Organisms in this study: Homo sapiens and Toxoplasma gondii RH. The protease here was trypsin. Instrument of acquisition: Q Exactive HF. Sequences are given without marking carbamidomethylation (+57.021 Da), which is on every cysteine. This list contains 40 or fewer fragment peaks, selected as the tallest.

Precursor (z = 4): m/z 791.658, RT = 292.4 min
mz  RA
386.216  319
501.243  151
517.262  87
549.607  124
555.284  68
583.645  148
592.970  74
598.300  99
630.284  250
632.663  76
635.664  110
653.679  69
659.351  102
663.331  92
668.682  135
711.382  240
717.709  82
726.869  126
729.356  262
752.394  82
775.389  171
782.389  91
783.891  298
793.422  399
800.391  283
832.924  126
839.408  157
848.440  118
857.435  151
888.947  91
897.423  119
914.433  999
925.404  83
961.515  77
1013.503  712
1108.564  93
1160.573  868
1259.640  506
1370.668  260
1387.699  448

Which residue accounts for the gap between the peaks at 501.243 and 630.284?
Subtraction gives 129.041, which matches the residue mass of glutamate (E) (129.043).

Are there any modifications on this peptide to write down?
Yes: oxidation on M9 and deamidation on N24.

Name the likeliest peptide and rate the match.
HAFEIIHLM(+15.99)TDKNPIQVFVNAVEN(+0.98)GGPR (high)

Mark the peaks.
{"386.216": "y4", "501.243": "y5", "630.284": "y6", "729.356": "y7", "800.391": "y8", "914.433": "y9", "1013.503": "y10", "1160.573": "y11", "1259.640": "y12", "1387.699": "y13", "598.300": "b5", "711.382": "b6", "848.440": "b7", "1108.564": "b9", "726.869": "b12²⁺", "783.891": "b13²⁺", "555.284": "b14³⁺", "592.970": "b15³⁺", "635.664": "b16³⁺", "668.682": "b17³⁺", "717.709": "b18³⁺", "782.389": "y8-H2O", "1370.668": "y13-NH3"}